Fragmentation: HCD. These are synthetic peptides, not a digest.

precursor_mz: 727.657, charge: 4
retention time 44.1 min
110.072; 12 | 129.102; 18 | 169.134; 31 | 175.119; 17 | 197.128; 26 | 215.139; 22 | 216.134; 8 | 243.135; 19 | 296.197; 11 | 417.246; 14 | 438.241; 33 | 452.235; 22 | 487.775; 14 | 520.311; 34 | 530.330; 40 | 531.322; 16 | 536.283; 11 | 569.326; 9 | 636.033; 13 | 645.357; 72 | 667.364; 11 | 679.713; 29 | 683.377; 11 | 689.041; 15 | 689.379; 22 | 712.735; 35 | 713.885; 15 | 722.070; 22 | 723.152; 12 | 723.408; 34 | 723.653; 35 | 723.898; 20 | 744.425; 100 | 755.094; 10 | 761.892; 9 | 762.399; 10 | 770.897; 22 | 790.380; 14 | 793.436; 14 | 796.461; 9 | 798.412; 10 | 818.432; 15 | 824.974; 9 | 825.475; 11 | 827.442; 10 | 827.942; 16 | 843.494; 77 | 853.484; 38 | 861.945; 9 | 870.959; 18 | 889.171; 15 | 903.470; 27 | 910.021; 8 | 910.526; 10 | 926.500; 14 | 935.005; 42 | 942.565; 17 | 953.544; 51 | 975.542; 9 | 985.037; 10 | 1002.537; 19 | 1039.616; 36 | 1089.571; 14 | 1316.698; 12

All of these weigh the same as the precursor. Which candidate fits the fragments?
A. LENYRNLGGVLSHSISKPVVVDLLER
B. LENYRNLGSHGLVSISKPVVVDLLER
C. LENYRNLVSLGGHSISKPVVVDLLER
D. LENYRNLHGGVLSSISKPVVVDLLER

(C)

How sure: secure
Fragment assignments:
y1 175.119
y3 417.246
y4 530.330
y5 645.357
y6 744.425
y7 843.494
y8 942.565
y9 1039.616
y9²⁺ 520.311
y14²⁺ 796.461
y15²⁺ 824.974
y16²⁺ 853.484
y16³⁺ 569.326
y17²⁺ 910.021
y18²⁺ 953.544
y18³⁺ 636.033
y24³⁺ 889.171
b2 243.135
b6 790.380
b7 903.470
b7²⁺ 452.235
b8 1002.537
b9 1089.571
b12 1316.698
b14²⁺ 770.897
b15²⁺ 827.442
b16²⁺ 870.959
b17²⁺ 935.005
b19³⁺ 689.041
b20³⁺ 722.070
b21³⁺ 755.094
b22³⁺ 793.436
b9-H2O²⁺ 536.283
b14-H2O²⁺ 761.892
b15-H2O²⁺ 818.432
b16-H2O²⁺ 861.945
b17-NH3²⁺ 926.500
a2 215.139
precursor-H2O⁴⁺ 723.152
precursor-NH3⁴⁺ 723.408
PV-CO internal 169.134
PV internal 197.128
SK internal 216.134
PVV internal 296.197
immonium H 110.072
b19³⁺ M+1 689.379
precursor-NH3⁴⁺ M+1 723.653
precursor-NH3⁴⁺ M+2 723.898
b14-H2O²⁺ M+1 762.399
y15²⁺ M+1 825.475
b15²⁺ M+1 827.942
y17²⁺ M+1 910.526